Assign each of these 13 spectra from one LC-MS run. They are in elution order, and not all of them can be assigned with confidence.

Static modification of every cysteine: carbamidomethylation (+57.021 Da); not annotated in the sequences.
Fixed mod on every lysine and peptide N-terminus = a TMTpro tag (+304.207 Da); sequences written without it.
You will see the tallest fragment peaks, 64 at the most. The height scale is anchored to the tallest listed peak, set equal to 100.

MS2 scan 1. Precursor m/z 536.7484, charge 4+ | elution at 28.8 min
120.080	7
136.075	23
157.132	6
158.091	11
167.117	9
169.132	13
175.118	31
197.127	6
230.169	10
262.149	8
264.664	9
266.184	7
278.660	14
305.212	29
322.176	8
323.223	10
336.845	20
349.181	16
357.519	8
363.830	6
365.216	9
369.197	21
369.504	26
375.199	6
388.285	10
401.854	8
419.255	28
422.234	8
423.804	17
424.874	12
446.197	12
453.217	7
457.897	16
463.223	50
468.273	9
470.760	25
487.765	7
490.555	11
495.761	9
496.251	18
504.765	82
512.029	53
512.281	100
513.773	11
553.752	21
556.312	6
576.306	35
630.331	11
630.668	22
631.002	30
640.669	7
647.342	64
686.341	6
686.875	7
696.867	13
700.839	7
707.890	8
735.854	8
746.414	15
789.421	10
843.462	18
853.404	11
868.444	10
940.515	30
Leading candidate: NHSGS[Phospho]RT[Phospho]PPVALNSSR
Probability: 60%
Runners-up: NHS[Phospho]GSRT[Phospho]PPVALNSSR (30%); NHS[Phospho]GS[Phospho]RTPPVALNSSR (10%)
Positional isomers that this scan does not fully resolve.
Peak labels (first sequence):
175.12: y1
262.15: y2
349.18: y3
463.22: y4
576.31: y5
647.34: y6
746.41: y7
843.46: y8
422.23: y8^2
940.52: y9
470.76: y9^2
419.26: b1
556.31: b2
278.66: b2^2
322.18: b3^2
158.09: y1-NH3
446.20: y4-NH3
512.28: y10-H3PO4^2
553.75: b7-H3PO4^2
735.85: b11-H3PO4^2
169.13: int. PV-CO
197.13: int. PV
365.22: int. PPVA
305.21: intact tag

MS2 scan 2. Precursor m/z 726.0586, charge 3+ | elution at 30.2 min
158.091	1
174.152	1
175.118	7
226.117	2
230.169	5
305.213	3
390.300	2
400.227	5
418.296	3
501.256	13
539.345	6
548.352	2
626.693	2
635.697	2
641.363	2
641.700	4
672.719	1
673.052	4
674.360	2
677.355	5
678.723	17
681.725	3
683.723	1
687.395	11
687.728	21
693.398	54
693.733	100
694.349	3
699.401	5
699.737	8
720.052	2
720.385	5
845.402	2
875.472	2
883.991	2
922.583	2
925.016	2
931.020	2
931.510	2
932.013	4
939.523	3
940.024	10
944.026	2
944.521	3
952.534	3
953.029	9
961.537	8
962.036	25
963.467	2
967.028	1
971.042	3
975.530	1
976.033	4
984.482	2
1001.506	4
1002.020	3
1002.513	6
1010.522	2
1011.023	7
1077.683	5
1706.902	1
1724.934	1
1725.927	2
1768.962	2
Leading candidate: LKGTS[Phospho]PSSSSRPQR
Probability: 85%
Runners-up: none
Peak labels:
175.12: y1
400.23: y3
1001.51: y9
501.26: y9^2
418.30: b1
158.09: y1-NH3
984.48: y9-NH3
1077.68: b5-H3PO4
539.35: b5-H3PO4^2
952.53: b13-H3PO4^2
390.30: a1
693.40: p-H3PO4^3
720.05: p-H2O^3
720.39: p-NH3^3
305.21: intact tag
693.73: p-H3PO4^3 13C

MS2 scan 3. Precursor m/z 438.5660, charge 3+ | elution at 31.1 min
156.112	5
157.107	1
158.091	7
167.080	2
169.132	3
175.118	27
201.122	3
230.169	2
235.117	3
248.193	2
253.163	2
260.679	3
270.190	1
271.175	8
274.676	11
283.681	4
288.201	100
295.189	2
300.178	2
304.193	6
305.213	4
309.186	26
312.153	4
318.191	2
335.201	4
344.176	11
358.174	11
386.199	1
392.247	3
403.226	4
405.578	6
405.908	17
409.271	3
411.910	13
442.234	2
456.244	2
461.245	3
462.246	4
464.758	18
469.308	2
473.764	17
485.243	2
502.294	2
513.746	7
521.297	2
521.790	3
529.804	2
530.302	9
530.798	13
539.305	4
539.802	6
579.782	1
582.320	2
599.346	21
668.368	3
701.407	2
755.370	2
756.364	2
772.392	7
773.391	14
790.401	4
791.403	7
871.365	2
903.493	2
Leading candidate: SRS[Phospho]PVDLR
Probability: 99%
Runners-up: none
Peak labels:
175.12: y1
288.20: y2
403.23: y3
502.29: y4
599.35: y5
300.18: y5^2
392.25: b1
274.68: b2^2
358.17: b3^2
513.75: b6^2
157.11: y1-H2O
158.09: y1-NH3
270.19: y2-H2O
271.18: y2-NH3
386.20: y3-NH3
582.32: y5-NH3
668.37: y6-H3PO4
309.19: b3-H3PO4^2
464.76: b6-H3PO4^2
521.30: b7-H3PO4^2
405.91: p-H3PO4^3
312.15: int. PVD
305.21: intact tag

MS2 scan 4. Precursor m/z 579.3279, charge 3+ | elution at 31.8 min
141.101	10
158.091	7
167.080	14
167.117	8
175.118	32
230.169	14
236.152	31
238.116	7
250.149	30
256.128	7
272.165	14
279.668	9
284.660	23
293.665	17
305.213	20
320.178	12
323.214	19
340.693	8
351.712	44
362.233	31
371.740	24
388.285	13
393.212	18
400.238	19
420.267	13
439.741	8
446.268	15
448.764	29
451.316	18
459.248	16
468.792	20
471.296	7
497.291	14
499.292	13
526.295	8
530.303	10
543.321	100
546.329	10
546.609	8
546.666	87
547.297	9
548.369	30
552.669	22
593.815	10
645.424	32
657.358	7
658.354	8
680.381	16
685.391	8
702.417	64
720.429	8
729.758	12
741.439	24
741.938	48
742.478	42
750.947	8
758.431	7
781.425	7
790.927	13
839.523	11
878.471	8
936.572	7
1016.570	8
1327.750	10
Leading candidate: RTAS[Phospho]PPPPPK
Probability: 98%
Runners-up: none
Peak labels:
451.32: y1
548.37: y2
645.42: y3
323.21: y3^2
742.48: y4
371.74: y4^2
839.52: y5
420.27: y5^2
936.57: y6
468.79: y6^2
702.42: b4-H3PO4
351.71: b4-H3PO4^2
400.24: b5-H3PO4^2
448.76: b6-H3PO4^2
497.29: b7-H3PO4^2
546.67: p-H3PO4^3
305.21: intact tag

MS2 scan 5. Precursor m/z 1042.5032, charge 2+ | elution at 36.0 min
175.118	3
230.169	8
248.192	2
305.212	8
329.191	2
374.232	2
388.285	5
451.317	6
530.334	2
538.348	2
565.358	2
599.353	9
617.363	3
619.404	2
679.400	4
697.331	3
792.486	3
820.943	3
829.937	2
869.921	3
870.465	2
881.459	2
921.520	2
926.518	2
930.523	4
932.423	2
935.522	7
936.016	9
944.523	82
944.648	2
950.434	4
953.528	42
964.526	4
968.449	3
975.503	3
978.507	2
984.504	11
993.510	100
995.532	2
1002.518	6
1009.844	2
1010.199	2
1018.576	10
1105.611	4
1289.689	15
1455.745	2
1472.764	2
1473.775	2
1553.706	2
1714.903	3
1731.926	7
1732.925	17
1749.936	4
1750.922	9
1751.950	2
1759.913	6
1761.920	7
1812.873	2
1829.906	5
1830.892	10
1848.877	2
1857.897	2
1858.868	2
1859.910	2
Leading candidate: S[Phospho]RS[Phospho]PSSPELNNK
Probability: 85%
Runners-up: S[Phospho]RSPS[Phospho]SPELNNK (10%)
Positional isomers that this scan does not fully resolve.
Peak labels (first sequence):
451.32: y1
565.36: y2
679.40: y3
792.49: y4
921.52: y5
1018.58: y6
1105.61: y7
1289.69: y9
530.33: b2-H3PO4
697.33: b3-H3PO4
968.45: b6-H3PO4
993.51: p-H3PO4^2
305.21: intact tag

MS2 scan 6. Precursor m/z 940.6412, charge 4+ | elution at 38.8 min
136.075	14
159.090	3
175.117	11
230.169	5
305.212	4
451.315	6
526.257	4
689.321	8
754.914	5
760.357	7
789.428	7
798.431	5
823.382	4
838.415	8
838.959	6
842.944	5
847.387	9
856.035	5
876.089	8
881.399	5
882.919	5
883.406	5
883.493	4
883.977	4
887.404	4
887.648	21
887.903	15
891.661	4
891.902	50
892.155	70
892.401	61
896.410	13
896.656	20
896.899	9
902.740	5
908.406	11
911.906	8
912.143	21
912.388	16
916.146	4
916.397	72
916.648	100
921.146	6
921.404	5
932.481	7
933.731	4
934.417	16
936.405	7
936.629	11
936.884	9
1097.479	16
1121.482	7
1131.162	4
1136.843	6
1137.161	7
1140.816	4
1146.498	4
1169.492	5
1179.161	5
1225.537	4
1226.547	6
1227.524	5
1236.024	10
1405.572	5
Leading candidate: RSRSHS[Phospho]DNDRPNCS[Phospho]WNTQYSSAYYTSR
Probability: 15%
Runners-up: RS[Phospho]RSHS[Phospho]DNDRPNCSWNTQYSSAYYTSR (15%); RS[Phospho]RSHSDNDRPNCS[Phospho]WNTQYSSAYYTSR (10%); RSRS[Phospho]HS[Phospho]DNDRPNCSWNTQYSSAYYTSR (10%)
Positional isomers that this scan does not fully resolve.
Peak labels (first sequence):
175.12: y1
526.26: y4
689.32: y5
760.36: y6
847.39: y7
934.42: y8
1097.48: y9
1225.54: y10
1169.49: y19-H3PO4^2
916.15: p-H3PO4^4
136.08: Y immonium
159.09: W immonium
305.21: intact tag
1226.55: y10 13C

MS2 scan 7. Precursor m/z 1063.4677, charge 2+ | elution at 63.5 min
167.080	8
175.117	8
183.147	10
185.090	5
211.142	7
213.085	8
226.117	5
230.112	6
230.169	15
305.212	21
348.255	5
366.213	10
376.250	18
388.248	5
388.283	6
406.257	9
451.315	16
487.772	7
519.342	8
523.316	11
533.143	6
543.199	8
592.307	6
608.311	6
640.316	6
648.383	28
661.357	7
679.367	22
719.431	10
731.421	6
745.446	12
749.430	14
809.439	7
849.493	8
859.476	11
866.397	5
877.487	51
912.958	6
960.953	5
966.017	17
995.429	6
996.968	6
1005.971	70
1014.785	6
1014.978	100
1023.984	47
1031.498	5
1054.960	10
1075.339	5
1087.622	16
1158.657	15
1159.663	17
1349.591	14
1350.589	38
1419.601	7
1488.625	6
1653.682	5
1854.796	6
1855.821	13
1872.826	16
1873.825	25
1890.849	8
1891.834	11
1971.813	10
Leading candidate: AFSS[Phospho]PQEEEEAGFTGR
Probability: 75%
Runners-up: AFS[Phospho]SPQEEEEAGFTGR (15%)
Positional isomers that this scan does not fully resolve.
Peak labels (first sequence):
175.12: y1
608.31: y6
866.40: y8
995.43: y9
1349.59: y12
376.25: b1
523.32: b2
679.37: b4-H3PO4
348.26: a1
1054.96: p-NH3^2
305.21: intact tag

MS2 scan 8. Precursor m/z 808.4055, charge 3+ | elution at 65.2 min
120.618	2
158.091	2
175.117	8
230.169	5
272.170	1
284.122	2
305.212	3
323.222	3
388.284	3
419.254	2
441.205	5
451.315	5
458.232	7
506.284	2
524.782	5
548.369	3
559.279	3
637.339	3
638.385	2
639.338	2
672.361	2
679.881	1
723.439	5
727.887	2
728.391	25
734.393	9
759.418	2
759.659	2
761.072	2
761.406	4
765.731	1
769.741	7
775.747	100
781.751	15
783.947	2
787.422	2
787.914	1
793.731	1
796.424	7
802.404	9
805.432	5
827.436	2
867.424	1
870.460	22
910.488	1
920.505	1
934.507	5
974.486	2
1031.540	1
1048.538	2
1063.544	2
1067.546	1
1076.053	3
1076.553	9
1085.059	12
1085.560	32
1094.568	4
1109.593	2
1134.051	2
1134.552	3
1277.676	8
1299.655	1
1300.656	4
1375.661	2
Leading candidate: NSLDASRPAGLS[Phospho]PTLTPGER
Probability: 99%
Runners-up: none
Peak labels:
175.12: y1
458.23: y4
559.28: y5
672.36: y6
870.46: y8
1375.66: y13
419.25: b1
506.28: b2
734.39: b4
805.43: b5
524.78: b7^2
637.34: b10^2
158.09: y1-NH3
441.21: y4-NH3
1109.59: y11-H3PO4
1277.68: y13-H3PO4
639.34: y13-H3PO4^2
796.42: y16-H3PO4^2
787.42: b5-H2O
1031.54: b7-NH3
728.39: b12-H3PO4^2
827.44: b14-H3PO4^2
867.42: b14-H2O^2
934.51: b16-H3PO4^2
974.49: b16-H2O^2
1076.05: b19-H3PO4^2
775.75: p-H3PO4^3
802.40: p-H2O^3
284.12: int. PGE
305.21: intact tag

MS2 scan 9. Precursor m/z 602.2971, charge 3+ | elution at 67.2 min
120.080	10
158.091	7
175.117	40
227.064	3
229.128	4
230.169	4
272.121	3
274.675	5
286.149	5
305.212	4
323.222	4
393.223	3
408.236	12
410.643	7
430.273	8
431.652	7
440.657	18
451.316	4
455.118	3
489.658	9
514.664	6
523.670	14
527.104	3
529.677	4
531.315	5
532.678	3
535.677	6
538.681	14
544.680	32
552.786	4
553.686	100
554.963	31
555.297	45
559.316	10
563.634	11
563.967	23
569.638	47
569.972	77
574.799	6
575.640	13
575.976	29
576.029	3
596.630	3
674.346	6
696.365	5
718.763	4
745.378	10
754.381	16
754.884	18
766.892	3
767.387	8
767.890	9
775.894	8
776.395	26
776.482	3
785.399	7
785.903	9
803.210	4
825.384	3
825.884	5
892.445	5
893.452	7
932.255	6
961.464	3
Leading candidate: SRPTS[Phospho]FADELAAR
Probability: 90%
Runners-up: SRPT[Phospho]SFADELAAR (10%)
Positional isomers that this scan does not fully resolve.
Peak labels (first sequence):
175.12: y1
430.27: y4
559.32: y5
674.35: y6
745.38: y7
892.45: y8
274.68: b2^2
158.09: y1-NH3
229.13: y2-NH3
961.46: y9-H3PO4
531.32: b2-NH3
408.24: b5-H3PO4^2
574.80: b8-H3PO4^2
766.89: b12-H3PO4^2
569.64: p-H3PO4^3
120.08: F immonium
305.21: intact tag
569.97: p-H3PO4^3 13C

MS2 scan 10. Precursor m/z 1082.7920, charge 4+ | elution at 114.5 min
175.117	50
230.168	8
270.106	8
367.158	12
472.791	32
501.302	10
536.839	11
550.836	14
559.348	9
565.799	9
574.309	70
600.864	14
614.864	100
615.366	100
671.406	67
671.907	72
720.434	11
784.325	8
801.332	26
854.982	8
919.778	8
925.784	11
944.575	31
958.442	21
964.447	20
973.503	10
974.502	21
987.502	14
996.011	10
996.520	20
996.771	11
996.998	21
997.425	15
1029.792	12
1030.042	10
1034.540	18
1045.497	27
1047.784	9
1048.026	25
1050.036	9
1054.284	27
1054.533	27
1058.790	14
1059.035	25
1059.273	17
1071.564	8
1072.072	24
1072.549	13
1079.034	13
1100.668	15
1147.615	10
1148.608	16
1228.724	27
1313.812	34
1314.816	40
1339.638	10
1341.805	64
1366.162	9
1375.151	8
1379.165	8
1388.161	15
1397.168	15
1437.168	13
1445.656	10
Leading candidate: RVVLGDGVQLPPGDYSTT[Phospho]PGGTLFSTT[Phospho]PGGTRIIYDR
Probability: 40%
Runners-up: RVVLGDGVQLPPGDYS[Phospho]TTPGGTLFSTT[Phospho]PGGTRIIYDR (10%); RVVLGDGVQLPPGDYSTT[Phospho]PGGTLFS[Phospho]TTPGGTRIIYDR (10%)
Positional isomers that this scan does not fully resolve.
Peak labels (first sequence):
175.12: y1
1147.62: y10
574.31: y10^2
944.58: b6
472.79: b6^2
501.30: b7^2
1100.67: b8
550.84: b8^2
1228.72: b9
614.86: b9^2
1341.81: b10
671.41: b10^2
1030.04: b17^2
565.80: y10-NH3^2
996.01: y19-H3PO4^2
1071.56: b18-H3PO4^2
1148.61: b20-H3PO4^2
1313.81: a10
270.11: int. PGD
367.16: int. PPGD
615.37: b9^2 13C
671.91: b10^2 13C
996.52: y19-H3PO4^2 13C
1314.82: a10 13C

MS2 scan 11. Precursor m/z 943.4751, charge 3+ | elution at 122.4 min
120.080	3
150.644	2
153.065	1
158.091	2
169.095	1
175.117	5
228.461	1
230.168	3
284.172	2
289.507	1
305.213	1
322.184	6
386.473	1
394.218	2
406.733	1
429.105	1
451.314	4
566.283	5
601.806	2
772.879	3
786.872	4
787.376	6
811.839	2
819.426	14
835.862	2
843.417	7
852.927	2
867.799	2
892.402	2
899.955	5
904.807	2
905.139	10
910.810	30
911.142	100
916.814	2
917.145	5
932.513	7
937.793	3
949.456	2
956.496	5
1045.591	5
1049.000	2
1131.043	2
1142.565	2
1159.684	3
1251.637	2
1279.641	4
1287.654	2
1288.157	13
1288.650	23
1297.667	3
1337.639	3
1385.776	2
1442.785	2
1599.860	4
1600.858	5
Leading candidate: QES[Phospho]RTQDASGPELILPASIEFR
Probability: 80%
Runners-up: QESRT[Phospho]QDASGPELILPASIEFR (10%)
Positional isomers that this scan does not fully resolve.
Peak labels (first sequence):
175.12: y1
322.18: y2
819.43: y7
932.51: y8
1045.59: y9
1599.86: y15
835.86: b12^2
892.40: b13^2
158.09: y1-NH3
394.22: b4-H3PO4^2
566.28: b7-H3PO4^2
601.81: b8-H3PO4^2
786.87: b12-H3PO4^2
843.42: b13-H3PO4^2
899.96: b14-H3PO4^2
956.50: b15-H3PO4^2
910.81: p-H3PO4^3
937.79: p-NH3^3
120.08: F immonium
305.21: intact tag
787.38: b12-H3PO4^2 13C
1600.86: y15 13C

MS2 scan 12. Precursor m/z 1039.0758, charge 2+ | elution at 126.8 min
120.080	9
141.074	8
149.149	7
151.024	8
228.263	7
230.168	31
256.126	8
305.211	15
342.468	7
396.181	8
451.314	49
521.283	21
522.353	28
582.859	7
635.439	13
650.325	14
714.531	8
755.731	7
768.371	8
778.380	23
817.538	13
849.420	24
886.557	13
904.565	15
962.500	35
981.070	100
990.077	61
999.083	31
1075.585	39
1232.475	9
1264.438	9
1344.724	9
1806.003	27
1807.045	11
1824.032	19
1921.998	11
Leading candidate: TDEQALLSS[Phospho]ILAK
Probability: 95%
Runners-up: none
Peak labels:
451.31: y1
522.35: y2
635.44: y3
521.28: b2
650.33: b3
778.38: b4
849.42: b5
962.50: b6
1075.59: b7
817.54: y5-H3PO4
904.57: y6-H3PO4
1344.72: b10-H3PO4
990.08: p-H3PO4^2
305.21: intact tag

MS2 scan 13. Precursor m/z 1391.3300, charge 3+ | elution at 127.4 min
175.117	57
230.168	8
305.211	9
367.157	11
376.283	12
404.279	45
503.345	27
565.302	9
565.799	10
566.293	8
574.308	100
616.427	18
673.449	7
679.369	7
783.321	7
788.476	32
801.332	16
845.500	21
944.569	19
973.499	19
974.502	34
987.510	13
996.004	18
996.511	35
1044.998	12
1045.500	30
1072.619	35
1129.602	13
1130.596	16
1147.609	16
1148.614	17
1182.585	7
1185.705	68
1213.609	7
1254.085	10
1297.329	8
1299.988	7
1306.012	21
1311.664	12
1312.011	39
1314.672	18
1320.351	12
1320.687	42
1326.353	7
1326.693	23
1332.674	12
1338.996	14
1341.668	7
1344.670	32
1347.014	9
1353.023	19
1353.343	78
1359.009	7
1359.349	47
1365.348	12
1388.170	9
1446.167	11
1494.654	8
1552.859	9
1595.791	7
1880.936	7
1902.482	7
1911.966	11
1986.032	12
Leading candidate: VVLGDGVQLPPGDYSTT[Phospho]PGGTLFS[Phospho]TTPGGTRIIYDR
Probability: 25%
Runners-up: VVLGDGVQLPPGDYSTT[Phospho]PGGTLFSTT[Phospho]PGGTRIIYDR (25%); VVLGDGVQLPPGDYSTT[Phospho]PGGT[Phospho]LFSTTPGGTRIIYDR (10%); VVLGDGVQLPPGDYS[Phospho]TTPGGTLFS[Phospho]TTPGGTRIIYDR (5%)
Positional isomers that this scan does not fully resolve.
Peak labels (first sequence):
175.12: y1
566.29: y4
679.37: y5
1147.61: y10
574.31: y10^2
1045.00: y19^2
404.28: b1
503.35: b2
616.43: b3
673.45: b4
788.48: b5
845.50: b6
944.57: b7
1072.62: b8
1185.71: b9
1129.60: y10-H2O
565.30: y10-H2O^2
565.80: y10-NH3^2
1332.67: y12-NH3
996.00: y19-H3PO4^2
1986.03: b17-H3PO4
376.28: a1
367.16: int. PPGD
305.21: intact tag
996.51: y19-H3PO4^2 13C
1130.60: y10-H2O 13C
1148.61: y10 13C

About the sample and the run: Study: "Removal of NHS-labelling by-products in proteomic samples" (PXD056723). Species in the dataset: Homo sapiens and Bos taurus. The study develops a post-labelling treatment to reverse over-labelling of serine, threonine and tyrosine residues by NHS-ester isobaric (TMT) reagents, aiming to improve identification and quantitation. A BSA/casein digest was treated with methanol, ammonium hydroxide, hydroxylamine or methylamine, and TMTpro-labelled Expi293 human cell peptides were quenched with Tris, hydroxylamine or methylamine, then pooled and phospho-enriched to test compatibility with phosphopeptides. Experimental condition: strain: Expi293; material: cell line tryptic peptides; treatment: pooled quench conditions; extract: phosphopeptide enriched (Zr IMAC); pooled channels: Tris, hydroxylamine, methylamine quench. Digestion of the proteins employed trypsin. Acquisition: HCD on Orbitrap Ascend.